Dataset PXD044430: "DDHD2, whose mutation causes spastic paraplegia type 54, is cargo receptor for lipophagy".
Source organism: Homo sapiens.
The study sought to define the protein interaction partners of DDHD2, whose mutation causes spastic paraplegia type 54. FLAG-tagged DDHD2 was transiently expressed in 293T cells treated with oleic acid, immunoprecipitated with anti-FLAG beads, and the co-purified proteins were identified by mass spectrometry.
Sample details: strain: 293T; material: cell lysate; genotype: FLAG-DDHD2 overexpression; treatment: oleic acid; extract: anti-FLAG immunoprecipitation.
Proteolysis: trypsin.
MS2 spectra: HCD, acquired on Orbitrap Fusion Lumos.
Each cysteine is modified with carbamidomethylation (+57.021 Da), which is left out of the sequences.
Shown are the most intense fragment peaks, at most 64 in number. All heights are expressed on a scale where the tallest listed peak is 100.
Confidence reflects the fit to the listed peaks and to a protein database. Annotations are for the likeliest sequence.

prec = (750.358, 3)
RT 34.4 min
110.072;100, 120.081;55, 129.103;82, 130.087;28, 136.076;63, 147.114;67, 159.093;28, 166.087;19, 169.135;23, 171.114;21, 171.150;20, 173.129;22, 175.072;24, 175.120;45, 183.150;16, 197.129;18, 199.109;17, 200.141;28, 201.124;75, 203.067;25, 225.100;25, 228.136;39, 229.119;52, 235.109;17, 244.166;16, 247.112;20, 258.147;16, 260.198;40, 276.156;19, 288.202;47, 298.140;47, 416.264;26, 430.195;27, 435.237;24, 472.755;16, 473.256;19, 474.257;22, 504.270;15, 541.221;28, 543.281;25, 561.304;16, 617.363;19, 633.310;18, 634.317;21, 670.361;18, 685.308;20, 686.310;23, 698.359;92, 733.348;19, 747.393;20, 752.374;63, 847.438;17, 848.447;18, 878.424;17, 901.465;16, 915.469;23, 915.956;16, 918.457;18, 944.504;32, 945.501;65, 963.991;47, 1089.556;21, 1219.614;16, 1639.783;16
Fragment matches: 129.103 y1-H2O+, 130.087 y1-NH3+, 147.114 y1+, 175.072 a2+, 203.067 b2+, 260.198 y2+, 298.140 b3-H2O+, 430.195 b4+, 472.755 y8++, 473.256 y8++ isotope, 504.270 y4+, 543.281 b5+, 633.310 y5+, 847.438 y7+, 848.447 y7+ isotope, 944.504 y8+
Peptide: DSLNIVM(ox)DQGDTPTLEEDLK
ID confidence: fairly confident, 90%
Close rivals: none
PTMs: oxidation on M7
Share of listed intensity explained: 25%
Backbone bonds with an ion: 9 of 19
Protein match: Triacylglycerol hydrolase DDHD2 (DDHD2, O94830)
Protein's organism: Homo sapiens
Order taken from the database: D1-S2, L3-N4, V6-T12, T14-L15, E17-D18